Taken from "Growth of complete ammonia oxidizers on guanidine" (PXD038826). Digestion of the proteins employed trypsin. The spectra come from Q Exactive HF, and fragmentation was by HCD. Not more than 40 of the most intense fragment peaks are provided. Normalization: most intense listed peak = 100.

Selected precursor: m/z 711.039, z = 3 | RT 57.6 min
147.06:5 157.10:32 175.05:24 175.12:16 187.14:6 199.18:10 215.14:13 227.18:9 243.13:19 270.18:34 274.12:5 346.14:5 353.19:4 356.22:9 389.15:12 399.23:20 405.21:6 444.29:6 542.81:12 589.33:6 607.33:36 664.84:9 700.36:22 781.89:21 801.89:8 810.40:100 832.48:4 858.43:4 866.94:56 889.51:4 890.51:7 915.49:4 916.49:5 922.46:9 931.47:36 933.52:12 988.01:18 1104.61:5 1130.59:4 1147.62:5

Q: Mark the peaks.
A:
810.40 y14²⁺
866.94 y15²⁺
607.33 y10²⁺
931.47 y16²⁺
270.18 b2
157.10 b1
700.36 y12²⁺
781.89 y13²⁺
399.23 b3
243.13 LE internal
988.01 y17²⁺
175.12 y1
215.14 LE-CO internal
542.81 y9²⁺
922.46 b16²⁺
356.22 y6-H2O²⁺
664.84 y11²⁺
801.89 y14-NH3²⁺
444.29 y4
858.43 y15-NH3²⁺

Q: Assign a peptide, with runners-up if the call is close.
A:
#1 (carb)-LLELGYADEAHFREVGLR [fairly high]

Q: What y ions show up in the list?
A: y1, y4, y9, y10, y11, y12, y13, y14, y15, y16 and y17.

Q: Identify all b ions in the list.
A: b1, b2, b3 and b16.

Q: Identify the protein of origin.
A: Putative Pyruvate dehydrogenase E1 component, subunit alpha (NITINOP_0949, A0A0S4KU64), residues 280 to 297.